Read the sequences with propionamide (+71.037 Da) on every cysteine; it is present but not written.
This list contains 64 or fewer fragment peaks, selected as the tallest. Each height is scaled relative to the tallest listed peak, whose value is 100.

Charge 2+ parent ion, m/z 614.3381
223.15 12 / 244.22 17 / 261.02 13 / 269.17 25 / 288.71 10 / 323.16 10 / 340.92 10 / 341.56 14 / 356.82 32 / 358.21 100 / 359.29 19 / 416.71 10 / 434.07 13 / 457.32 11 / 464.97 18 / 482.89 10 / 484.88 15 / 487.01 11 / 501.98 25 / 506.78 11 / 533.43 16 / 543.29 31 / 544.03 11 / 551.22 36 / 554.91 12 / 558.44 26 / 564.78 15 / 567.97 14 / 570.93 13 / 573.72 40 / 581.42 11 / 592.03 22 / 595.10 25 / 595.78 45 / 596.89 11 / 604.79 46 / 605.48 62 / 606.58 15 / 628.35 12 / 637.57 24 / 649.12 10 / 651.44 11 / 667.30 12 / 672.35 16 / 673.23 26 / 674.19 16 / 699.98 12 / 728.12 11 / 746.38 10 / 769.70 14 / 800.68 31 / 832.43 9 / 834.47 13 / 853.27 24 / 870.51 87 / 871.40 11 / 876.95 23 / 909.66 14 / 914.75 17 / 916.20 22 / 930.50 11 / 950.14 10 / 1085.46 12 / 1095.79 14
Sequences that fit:
1. AAGIDKASGVPNK (confidence 0.98)
Modified residues: none
Elemental formula: C52H90N16O18
Calculated mass: 1226.6619 Da
Precursor error: -0.2 ppm
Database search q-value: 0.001
From protein: Large ribosomal subunit protein uL11 (rplK, A0A4P9CCG9)
Observed mass: 1226.662 Da
Order not fixed by the main ion series: G3-D5, A7-G9, N12-K13
Fragment ions: 261.02 = y2 | 358.21 = y3 | 457.32 = y4 | 672.35 = y7 | 800.68 = y8 | 1085.46 = y11 | 543.29 = y11(2+) | 870.51 = b10 | 244.22 = y2-17 | 605.48 = precursor-18(2+) | 359.29 = y3 isotope | 871.40 = b10 isotope

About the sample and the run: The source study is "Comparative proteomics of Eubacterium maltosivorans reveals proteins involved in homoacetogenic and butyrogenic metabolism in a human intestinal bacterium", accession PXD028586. Organism: Eubacterium maltosivorans. Conditions of this sample: material: cells; time: late exponential phase. Proteins were proteolysed with trypsin. Instrument and fragmentation method: LTQ Orbitrap, CID. Expect fragment mass errors of up to 0.5 m/z.